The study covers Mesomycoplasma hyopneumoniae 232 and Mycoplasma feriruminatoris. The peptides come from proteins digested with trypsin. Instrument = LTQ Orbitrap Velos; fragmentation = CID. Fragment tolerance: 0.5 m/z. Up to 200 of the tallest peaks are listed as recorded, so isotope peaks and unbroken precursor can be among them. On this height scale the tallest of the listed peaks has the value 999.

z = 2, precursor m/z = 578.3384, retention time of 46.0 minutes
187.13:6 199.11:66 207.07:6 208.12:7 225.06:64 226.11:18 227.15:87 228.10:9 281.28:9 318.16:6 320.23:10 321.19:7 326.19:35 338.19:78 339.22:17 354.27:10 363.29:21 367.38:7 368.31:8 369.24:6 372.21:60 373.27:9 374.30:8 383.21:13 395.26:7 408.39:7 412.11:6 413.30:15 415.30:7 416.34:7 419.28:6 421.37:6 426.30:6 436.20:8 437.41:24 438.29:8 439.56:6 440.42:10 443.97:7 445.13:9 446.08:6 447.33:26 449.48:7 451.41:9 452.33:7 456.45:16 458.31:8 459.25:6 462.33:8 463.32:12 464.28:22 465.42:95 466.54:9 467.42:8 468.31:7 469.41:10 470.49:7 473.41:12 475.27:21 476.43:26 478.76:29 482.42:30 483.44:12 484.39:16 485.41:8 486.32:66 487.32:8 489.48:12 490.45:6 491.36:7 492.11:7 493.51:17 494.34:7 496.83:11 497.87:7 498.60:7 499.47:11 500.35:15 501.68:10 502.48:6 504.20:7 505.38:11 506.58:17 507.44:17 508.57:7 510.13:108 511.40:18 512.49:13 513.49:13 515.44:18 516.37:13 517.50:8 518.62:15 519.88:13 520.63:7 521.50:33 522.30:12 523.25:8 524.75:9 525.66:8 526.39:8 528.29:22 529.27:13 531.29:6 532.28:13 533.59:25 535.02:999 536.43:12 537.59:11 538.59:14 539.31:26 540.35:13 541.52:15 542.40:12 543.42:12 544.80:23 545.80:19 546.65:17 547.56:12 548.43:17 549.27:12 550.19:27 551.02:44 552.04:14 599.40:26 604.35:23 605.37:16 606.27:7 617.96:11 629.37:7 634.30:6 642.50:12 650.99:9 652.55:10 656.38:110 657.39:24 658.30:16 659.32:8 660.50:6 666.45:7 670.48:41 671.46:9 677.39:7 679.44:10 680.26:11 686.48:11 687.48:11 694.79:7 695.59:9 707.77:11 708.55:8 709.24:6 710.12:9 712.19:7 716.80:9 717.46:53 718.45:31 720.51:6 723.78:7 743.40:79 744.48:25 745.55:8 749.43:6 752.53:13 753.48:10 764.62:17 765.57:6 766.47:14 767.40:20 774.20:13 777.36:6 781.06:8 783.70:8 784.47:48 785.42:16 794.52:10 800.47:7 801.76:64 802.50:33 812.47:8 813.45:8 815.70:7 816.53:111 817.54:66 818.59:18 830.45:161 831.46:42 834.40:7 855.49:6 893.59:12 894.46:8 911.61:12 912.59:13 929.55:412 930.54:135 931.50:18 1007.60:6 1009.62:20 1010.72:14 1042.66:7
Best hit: IIVSSGLNPQK
Confidence: 0.99
Mods: none
Theoretical neutral mass: 1154.6659 Da
Source protein: nicotinate phosphoribosyltransferase (mhp408, Q600P7)
Location: 268-278
Neutral mass: 1154.662 Da
Order not shown by the fragments: P9-Q10
Peak identities:
372.21	y(3) +PQK
486.32	y(4) +N
599.40	y(5) +L
656.38	y(6) +G
743.40	y(7) +S
830.45	y(8) +S
929.55	y(9) +V
465.42	y(9) 2+
227.15	b(2) +II
326.19	b(3) +V
670.48	b(7)
784.47	b(8) +N
1009.62	b(10) +PQ
482.42	b(5)-H2O
539.31	b(6)-H2O
199.11	a(2)
373.27	y(3) M+1
483.44	b(5)-H2O M+1
487.32	y(4) M+1
540.35	b(6)-H2O M+1
657.39	y(6) M+1
671.46	b(7) M+1
744.48	y(7) M+1
785.42	b(8) M+1
831.46	y(8) M+1
930.54	y(9) M+1
1010.72	b(10) M+1